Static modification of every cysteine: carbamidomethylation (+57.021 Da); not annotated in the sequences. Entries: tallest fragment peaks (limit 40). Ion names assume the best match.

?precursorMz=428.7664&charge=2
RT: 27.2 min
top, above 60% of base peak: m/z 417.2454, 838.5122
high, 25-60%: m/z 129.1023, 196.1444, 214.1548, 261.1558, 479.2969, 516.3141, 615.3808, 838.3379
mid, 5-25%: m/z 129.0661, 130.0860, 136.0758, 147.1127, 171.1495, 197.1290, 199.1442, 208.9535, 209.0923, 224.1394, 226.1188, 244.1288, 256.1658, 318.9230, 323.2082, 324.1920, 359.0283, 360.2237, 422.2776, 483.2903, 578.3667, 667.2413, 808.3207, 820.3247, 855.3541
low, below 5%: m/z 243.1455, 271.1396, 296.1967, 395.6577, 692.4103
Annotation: y(1) at 147.11 | y(2) at 261.16 | y(3) at 360.22 | y(4) at 417.25 | y(5) at 516.31 | y(6) at 615.38 | y(1)-H2O at 129.10 | y(1)-NH3 at 130.09 | y(2)-H2O at 243.15 | y(2)-NH3 at 244.13 | b(2)-H2O at 224.14 | b(3)-H2O at 323.21 | b(3)-NH3 at 324.19 | b(4)-H2O at 422.28 | b(5)-H2O at 479.30 | b(6)-H2O at 578.37 | b(7)-H2O at 692.41 | a(2) at 214.15 | VV-CO internal at 171.15 | VV internal at 199.14 | VVG internal at 256.17 | GVN internal at 271.14
Match: QIVVGVNK (0.99)
Chemical formula: C38H69N11O11
Calculated mass: 855.5178 Da
Precursor error: +0.5 ppm
Backbone bonds with an ion: 6 of 7
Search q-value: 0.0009
Source protein: Elongation factor 1-alpha (PF3D7_1357000, Q8I0P6)
Location: 147-154
Observed mass: 855.518 Da
Residues whose order the peaks leave open: Q1-I2

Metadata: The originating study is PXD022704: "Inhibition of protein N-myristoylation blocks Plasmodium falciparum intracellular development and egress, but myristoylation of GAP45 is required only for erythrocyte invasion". The sample was sourced from Plasmodium falciparum 3D7. Enzymatic digestion was performed using trypsin. MS instrument: Q Exactive.